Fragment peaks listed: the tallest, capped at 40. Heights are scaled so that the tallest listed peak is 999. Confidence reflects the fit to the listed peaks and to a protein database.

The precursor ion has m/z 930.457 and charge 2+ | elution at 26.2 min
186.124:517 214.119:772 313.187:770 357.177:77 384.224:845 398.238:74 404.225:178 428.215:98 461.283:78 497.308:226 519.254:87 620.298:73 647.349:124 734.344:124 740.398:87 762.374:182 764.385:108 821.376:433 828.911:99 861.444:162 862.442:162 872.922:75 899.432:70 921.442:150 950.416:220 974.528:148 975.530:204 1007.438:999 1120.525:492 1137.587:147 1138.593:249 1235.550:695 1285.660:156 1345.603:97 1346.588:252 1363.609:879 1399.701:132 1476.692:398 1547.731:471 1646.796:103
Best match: NVVAIQDLGESNTDQTR (0.99)
Calculated mass: 1858.9021 Da | Explained intensity: 79% | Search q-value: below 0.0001 | Protein match: Gliding motility protein SprA N-terminal domain-containing protein (Celly_1877, F0RCK3) | Protein positions: 350-366 | Taxon: Cellulophaga lytica | Observed mass: 1858.899 Da
Interpreted peaks: 186.12 [a2], 214.12 [b2], 313.19 [b3], 357.18 [int(IQD)], 384.22 [b4], 404.23 [y3], 428.22 [int(AIQD)], 497.31 [b5], 519.25 [y4], 620.30 [y5], 734.34 [y6], 740.40 [b7], 821.38 [y7], 950.42 [y8], 1007.44 [y9], 1120.53 [y10], 1235.55 [y11], 1345.60 [y12-H2O], 1346.59 [y12-NH3], 1363.61 [y12], 1476.69 [y13], 1547.73 [y14], 1646.80 [y15]

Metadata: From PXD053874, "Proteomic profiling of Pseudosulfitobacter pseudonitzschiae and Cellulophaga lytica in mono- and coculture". Species in the dataset: Cellulophaga lytica and Pseudosulfitobacter pseudonitzschiae. Conditions of this sample: material: cells from agar colonies; medium: RMAR agar (1.2% agar). Protease: trypsin. The instrument in this experiment was Orbitrap Exploris 480; ions were fragmented by HCD.